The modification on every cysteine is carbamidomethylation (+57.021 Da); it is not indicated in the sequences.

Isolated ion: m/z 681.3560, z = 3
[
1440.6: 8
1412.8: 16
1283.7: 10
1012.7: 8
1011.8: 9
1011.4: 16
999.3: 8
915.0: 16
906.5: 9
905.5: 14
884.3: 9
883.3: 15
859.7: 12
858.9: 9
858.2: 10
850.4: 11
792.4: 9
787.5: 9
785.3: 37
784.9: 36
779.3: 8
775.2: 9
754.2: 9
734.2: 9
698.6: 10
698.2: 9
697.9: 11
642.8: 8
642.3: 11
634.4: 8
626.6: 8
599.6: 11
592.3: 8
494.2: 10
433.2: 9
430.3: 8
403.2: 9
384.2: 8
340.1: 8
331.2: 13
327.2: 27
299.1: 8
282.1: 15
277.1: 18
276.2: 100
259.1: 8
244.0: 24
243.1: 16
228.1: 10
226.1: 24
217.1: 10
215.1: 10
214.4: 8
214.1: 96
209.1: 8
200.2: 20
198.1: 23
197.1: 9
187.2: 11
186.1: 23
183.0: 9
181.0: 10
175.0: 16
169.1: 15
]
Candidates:
* VNIFGVESGKKEYSLDTR (0.99)
Modifications: none; Elemental formula: C90H144N24O30; Monoisotopic mass: 2041.0480 Da; Precursor mass error: -0.9 ppm; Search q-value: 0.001
Peaks accounted for:
[
1440.6: 8 <?>
1412.8: 16 <y12>
1283.7: 10 <y11>
1012.7: 8 <?>
1011.8: 9 <?>
1011.4: 16 <y8>
999.3: 8 <?>
915.0: 16 <y16^2>
906.5: 9 <?>
905.5: 14 <?>
884.3: 9 <y7 iso1>
883.3: 15 <y7>
859.7: 12 <?>
858.9: 9 <?>
858.2: 10 <y15^2>
850.4: 11 <?>
792.4: 9 <?>
787.5: 9 <?>
785.3: 37 <y14^2>
784.9: 36 <?>
779.3: 8 <?>
775.2: 9 <?>
754.2: 9 <y6>
734.2: 9 <?>
698.6: 10 <?>
698.2: 9 <?>
697.9: 11 <?>
642.8: 8 <?>
642.3: 11 <y11^2>
634.4: 8 <?>
626.6: 8 <?>
599.6: 11 <?>
592.3: 8 <?>
494.2: 10 <?>
433.2: 9 <?>
430.3: 8 <b12^3>
403.2: 9 <?>
384.2: 8 <?>
340.1: 8 <?>
331.2: 13 <?>
327.2: 27 <b3>
299.1: 8 <a3>
282.1: 15 <?>
277.1: 18 <?>
276.2: 100 <y2>
259.1: 8 <y2-NH3>
244.0: 24 <?>
243.1: 16 <?>
228.1: 10 <?>
226.1: 24 <?>
217.1: 10 <?>
215.1: 10 <?>
214.4: 8 <?>
214.1: 96 <b2>
209.1: 8 <?>
200.2: 20 <?>
198.1: 23 <?>
197.1: 9 <b2-NH3>
187.2: 11 <?>
186.1: 23 <a2>
183.0: 9 <?>
181.0: 10 <?>
175.0: 16 <y1>
169.1: 15 <?>
]

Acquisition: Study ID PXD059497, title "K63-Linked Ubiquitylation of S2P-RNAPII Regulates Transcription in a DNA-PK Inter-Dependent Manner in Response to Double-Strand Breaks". Organism(s): Homo sapiens. Recorded for this sample: strain: U2OS; material: cell lysate immunoprecipitate; treatment: neocarzinostatin; time: 2 h; antibody: S2P-RNAPII; extract: immunoprecipitation, on-bead digestion. The enzyme used for digestion was trypsin. Acquired on Orbitrap Fusion Lumos with HCD. Low-resolution MS/MS; allow 0.5 m/z on fragment masses.